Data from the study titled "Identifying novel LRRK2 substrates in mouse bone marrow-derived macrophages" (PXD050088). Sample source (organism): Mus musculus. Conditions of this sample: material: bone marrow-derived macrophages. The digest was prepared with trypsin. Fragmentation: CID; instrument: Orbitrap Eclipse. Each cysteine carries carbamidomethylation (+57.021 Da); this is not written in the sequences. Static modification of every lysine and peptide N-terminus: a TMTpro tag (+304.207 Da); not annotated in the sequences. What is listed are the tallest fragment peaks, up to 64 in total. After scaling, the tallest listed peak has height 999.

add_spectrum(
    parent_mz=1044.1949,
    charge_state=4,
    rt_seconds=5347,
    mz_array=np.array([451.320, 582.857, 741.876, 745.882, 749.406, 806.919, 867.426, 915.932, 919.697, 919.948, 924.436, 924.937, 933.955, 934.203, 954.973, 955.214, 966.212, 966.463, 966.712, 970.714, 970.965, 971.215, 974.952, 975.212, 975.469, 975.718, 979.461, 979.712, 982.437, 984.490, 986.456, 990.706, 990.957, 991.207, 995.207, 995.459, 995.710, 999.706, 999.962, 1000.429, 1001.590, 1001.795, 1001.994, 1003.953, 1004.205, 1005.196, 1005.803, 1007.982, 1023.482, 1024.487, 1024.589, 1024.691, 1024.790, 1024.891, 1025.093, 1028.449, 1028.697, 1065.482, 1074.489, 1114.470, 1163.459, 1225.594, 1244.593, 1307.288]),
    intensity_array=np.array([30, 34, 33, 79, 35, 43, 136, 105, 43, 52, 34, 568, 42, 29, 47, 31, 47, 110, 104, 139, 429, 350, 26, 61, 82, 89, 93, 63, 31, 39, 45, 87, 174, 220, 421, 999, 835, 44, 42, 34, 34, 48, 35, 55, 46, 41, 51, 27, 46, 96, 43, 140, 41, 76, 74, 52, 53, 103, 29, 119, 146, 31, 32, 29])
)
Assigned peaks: y1 +K (451.32), y7++ (582.86), y10++ +EGM[Oxidation] (749.41), y11++ +D (806.92), y16++ (1163.46), b10++ (745.88), b12++ +QD (867.43), b13++ +D (924.94), y14-H3PO4++ (982.44), y16-H3PO4++ (1114.47), b13-H2O++ (915.93), b15-H3PO4++ (1007.98)
Sequence: SVRDEVFHTDQDDPS[Phospho]S[Phospho]S[Phospho]DDEGM[Oxidation]PYTRPVK
Probability: 85%
Also possible: anything else, 15%
Modified residues: phosphorylation on S15, phosphorylation on S16, phosphorylation on S17 and oxidation on M22
Molecular formula: C154[13C]14H262N41[15N]4O70P3S
Monoisotopic mass: 4172.7610 Da
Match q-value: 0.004
From protein: WD repeat-containing protein 44 (Wdr44, Q6NVE8)
Residues: 458-486
Organism: Mus musculus
Residues whose order the peaks leave open: S1-D10, Q11-D12, P14-D18, E20-M22, P23-V28